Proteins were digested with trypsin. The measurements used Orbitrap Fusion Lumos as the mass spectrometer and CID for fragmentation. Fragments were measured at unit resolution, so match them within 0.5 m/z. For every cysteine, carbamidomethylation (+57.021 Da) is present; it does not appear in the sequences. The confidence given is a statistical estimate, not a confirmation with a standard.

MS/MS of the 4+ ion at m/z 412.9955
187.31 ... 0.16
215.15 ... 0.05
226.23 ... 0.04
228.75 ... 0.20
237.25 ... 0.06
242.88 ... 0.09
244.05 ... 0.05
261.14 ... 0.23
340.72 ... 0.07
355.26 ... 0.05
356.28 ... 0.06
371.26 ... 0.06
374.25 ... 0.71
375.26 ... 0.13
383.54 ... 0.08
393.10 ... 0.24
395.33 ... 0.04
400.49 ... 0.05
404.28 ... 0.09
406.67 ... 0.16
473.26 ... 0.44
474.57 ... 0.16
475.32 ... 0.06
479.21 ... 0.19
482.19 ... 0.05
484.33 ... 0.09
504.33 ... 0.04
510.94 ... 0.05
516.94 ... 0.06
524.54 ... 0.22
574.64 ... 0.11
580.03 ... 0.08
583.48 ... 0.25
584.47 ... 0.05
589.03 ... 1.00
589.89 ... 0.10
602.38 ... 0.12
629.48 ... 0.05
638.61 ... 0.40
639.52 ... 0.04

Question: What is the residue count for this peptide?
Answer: Residues: 14.

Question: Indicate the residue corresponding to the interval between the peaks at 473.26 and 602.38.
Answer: The step is 129.12; glutamate (E) has residue mass 129.04 and matches it.

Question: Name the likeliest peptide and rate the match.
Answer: TIRIPVHMVEVINK
Certainty: confident

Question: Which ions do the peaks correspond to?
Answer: 215.15 [b2], 237.25 [y4^2+], 242.88 [b4^2+], 261.14 [y2], 340.72 [b6^2+], 356.28 [y3-H2O], 371.26 [b3], 374.25 [y3], 375.26 [y3 isotope], 393.10 [b10^3+], 473.26 [y4], 479.21 [y12^3+], 484.33 [b4], 524.54 [b9^2+], 583.48 [y10^2+], 589.03 [b10^2+], 602.38 [y5], 638.61 [b11^2+]

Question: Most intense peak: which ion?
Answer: m/z 589.03 is assigned as b10^2+, that is, the first 10 residues (TIRIPVHMVE), charge 2+.

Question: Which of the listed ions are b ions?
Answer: b2, b3, b4, b6, b9, b10 and b11.

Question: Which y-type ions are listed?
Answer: y2, y3, y4, y5, y10 and y12.